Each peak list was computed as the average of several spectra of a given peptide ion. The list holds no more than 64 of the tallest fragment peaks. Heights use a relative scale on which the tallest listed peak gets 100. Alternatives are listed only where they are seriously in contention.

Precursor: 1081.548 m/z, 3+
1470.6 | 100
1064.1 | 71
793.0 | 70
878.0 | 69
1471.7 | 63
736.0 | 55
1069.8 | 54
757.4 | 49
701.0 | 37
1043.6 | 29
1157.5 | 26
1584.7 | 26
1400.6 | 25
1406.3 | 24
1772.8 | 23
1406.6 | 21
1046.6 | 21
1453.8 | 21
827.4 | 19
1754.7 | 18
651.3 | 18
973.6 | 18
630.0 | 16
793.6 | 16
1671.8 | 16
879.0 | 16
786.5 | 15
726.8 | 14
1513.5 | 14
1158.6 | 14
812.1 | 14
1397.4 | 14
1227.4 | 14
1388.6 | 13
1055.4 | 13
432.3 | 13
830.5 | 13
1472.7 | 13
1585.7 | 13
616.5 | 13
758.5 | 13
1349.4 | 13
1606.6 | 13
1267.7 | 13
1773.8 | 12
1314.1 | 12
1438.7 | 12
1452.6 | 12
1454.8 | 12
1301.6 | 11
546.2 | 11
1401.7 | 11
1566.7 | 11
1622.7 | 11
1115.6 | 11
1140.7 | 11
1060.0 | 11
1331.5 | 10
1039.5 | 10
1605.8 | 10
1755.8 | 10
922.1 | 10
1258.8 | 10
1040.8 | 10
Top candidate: M[+15.9949]LATLQGVDAVDAVLASTPDTPSPM[+15.9949]IAINGNK
Confidence: 0.90
Close rivals: none
Mods: oxidation on M1 and oxidation on M25
Elemental formula: C138H232N36O49S2
Calculated monoisotopic mass: 3241.6210 Da
Bond coverage: 12 of 31
Organism: Schizosaccharomyces pombe
Peak identities:
1470.6	y14
1064.1	y21++
793.0	b16++
878.0	b18-H2O++
1471.7	y14 13C
736.0	y14++
757.4	b15++
701.0	b14++
1043.6	b21++
1157.5	y11
1584.7	b16
1400.6	b14
1406.3	b28++
1772.8	b18
827.4	b17-H2O++
630.0	y12++
1671.8	b17
786.5	y15++
1158.6	y11 13C
1055.4	y21-H2O++
1585.7	b16 13C
1349.4	y27++ or b27++
1773.8	b18 13C
1314.1	b26++
1452.6	y14-H2O
1301.6	b13
546.2	b5
1401.7	b14 13C
1566.7	b16-H2O
1115.6	b11
922.1	y18++

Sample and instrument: Sample source (organism): Schizosaccharomyces pombe. Fragmentation method: CID. Fragments were measured at unit resolution, so match them within 0.5 m/z.